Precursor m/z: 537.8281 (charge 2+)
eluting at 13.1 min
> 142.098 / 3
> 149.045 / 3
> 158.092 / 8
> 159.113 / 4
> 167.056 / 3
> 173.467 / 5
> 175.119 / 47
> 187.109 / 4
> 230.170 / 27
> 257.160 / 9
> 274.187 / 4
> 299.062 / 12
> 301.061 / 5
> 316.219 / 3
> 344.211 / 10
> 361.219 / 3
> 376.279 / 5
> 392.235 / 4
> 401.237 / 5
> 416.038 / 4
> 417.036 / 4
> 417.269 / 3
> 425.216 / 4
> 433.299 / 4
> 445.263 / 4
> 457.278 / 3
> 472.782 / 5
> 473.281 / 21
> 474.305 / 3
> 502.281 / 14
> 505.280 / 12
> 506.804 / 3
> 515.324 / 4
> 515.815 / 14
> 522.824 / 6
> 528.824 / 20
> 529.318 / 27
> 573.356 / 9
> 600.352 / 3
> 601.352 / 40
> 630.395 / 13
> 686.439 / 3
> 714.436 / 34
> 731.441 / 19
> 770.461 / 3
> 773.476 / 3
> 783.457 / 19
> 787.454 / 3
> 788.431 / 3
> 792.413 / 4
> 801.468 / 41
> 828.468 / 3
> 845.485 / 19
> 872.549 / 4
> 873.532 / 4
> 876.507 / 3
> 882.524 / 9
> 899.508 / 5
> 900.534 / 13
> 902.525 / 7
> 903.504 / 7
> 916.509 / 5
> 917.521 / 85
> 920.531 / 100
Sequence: [TMT6plex]-NTGVLSVR
Estimated confidence: near certain, 99%
Elemental formula: C43[13C]4H84N13[15N]O14
Precursor mass error: +1.9 ppm
Share of listed intensity explained: 51%
Backbone bonds with an ion: 7 of 7
Termini: one end was not made by the enzyme
Order not fixed by the main ion series: none
Fragment assignments:
- y(1)-NH3, 158.092
- internal-SV-CO, 159.113
- y(1), 175.119
- internal-SV, 187.109
- tag ion, 230.170
- y(2)-NH3, 257.160
- y(2), 274.187
- a(1), 316.219
- b(1), 344.211
- y(3), 361.219
- a(2), 417.269
- b(2), 445.263
- y(4)-NH3, 457.278
- y(4), 474.305
- b(3), 502.281
- p-H2O++, 528.824
- p-NH3++, 529.318
- a(4), 573.356
- b(4), 601.352
- y(6), 630.395
- a(5), 686.439
- b(5), 714.436
- y(7), 731.441
- a(6), 773.476
- b(6)-H2O, 783.457
- b(6), 801.468
- b(7)-H2O, 882.524
- b(7), 900.534

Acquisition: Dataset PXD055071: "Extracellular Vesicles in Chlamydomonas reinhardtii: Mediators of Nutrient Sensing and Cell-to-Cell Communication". The sample was prepared from Chlamydomonas reinhardtii. Recorded for this sample: material: extracellular vesicles from culture medium. The digest was prepared with trypsin. Measured on Orbitrap Fusion (HCD).